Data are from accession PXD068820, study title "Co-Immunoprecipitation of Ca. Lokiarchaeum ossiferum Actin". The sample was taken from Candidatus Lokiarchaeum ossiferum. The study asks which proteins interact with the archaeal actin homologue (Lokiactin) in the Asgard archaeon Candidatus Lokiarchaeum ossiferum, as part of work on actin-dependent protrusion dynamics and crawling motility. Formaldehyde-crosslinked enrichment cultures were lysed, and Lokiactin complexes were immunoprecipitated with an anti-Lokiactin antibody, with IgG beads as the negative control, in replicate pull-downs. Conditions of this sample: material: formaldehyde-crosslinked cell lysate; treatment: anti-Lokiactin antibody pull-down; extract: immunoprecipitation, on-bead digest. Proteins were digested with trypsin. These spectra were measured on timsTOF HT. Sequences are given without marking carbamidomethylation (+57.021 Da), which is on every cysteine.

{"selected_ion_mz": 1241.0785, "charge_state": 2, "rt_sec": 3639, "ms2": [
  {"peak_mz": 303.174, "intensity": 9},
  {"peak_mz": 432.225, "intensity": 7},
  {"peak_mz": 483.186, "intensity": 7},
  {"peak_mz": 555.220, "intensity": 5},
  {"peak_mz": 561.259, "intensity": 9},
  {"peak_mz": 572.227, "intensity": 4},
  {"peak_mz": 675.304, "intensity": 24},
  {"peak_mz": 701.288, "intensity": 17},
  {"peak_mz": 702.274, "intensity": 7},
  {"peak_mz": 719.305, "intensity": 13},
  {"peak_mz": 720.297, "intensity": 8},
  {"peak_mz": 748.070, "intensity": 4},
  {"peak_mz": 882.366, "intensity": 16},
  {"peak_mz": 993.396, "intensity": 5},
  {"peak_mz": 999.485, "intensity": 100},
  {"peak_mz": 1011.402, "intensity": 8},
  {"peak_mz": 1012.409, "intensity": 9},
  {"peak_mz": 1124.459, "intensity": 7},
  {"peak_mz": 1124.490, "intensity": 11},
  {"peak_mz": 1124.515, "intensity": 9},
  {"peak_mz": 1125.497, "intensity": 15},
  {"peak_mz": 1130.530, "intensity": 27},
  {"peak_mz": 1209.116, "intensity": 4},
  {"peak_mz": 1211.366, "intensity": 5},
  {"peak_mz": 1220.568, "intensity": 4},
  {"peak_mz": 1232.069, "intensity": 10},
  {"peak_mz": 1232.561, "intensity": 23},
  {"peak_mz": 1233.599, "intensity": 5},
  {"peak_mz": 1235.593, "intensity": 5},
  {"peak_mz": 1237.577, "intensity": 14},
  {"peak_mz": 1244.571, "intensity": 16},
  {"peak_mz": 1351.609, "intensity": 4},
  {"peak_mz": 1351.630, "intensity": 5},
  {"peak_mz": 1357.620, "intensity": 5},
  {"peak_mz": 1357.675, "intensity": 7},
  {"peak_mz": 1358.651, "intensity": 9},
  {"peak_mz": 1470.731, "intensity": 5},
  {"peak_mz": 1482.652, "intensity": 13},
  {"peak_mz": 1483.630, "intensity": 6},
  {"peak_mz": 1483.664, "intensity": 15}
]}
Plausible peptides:
#1 EQQN(deam)AFYEILNMPNLNEEQR [55%]
#2 EQ(deam)QNAFYEILNMPNLNEEQR [25%]
#3 EQQ(deam)NAFYEILNMPNLNEEQR [15%]
The fragments leave the site open.
Protein: Immunoglobulin G-binding protein A (spa, P38507)
Location: 161-180
Organism: Staphylococcus aureus
Measured neutral mass: 2480.142 Da
Labelled peaks for the leading candidate: y2 = 303.174, y3 = 432.225, y4 = 561.259, y5 = 675.304, y8 = 999.485, y9 = 1130.530, y10 = 1244.571, y11 = 1357.675, y12 = 1470.731, b5 = 572.227, b6 = 719.305, b7 = 882.366, b8 = 1011.402, b9 = 1124.490, b10 = 1237.577, b11 = 1351.609, b12 = 1482.652, b4-H2O = 483.186, b6-H2O = 701.288, b6-NH3 = 702.274, b8-H2O = 993.396, b10-NH3 = 1220.568, p-H2O++ = 1232.069, p-NH3++ = 1232.561, b8 13C = 1012.409, b9 13C = 1125.497, b12 13C = 1483.664